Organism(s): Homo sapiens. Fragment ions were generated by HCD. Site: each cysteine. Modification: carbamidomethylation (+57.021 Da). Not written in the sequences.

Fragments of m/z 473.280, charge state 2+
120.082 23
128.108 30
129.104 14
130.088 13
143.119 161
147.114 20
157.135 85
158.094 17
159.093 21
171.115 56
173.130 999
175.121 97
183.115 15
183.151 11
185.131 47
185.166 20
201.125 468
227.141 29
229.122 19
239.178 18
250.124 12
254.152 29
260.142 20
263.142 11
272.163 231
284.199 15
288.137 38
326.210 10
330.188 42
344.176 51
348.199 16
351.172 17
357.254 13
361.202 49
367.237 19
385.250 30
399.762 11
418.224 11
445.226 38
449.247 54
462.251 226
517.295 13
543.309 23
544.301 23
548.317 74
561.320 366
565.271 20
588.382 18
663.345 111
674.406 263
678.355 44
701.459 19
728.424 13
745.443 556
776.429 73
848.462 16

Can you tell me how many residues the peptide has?
It contains 8 residues.

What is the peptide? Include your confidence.
SLALVTWR (highly likely)

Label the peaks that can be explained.
173.130: a2, 745.443: y6, 201.125: b2, 561.320: y4, 674.406: y5, 272.163: b3, 462.251: y3, 175.121: y1, 157.135: internal LA-CO, 344.176: y2-NH3, 361.202: y2, 185.131: internal LA, 445.226: y3-NH3, 288.137: internal TW, 385.250: b4, 254.152: b3-H2O, 543.309: y4-H2O, 159.093: immonium W, 260.142: internal TW-CO, 367.237: b4-H2O, 158.094: y1-NH3, 183.115: b2-H2O, 284.199: internal ALV, 357.254: a4, 728.424: y6-NH3

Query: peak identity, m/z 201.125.
At m/z 201.125 the ion is b2, which denotes the first 2 residues (SL), charge 1+.

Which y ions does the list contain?
y1, y2, y3, y4, y5 and y6.

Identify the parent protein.
Cullin-1 (CUL1, Q13616), residues 161 to 168.

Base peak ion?
Identity of m/z 173.130: a2 - the first 2 residues (SL), charge 1+, minus CO.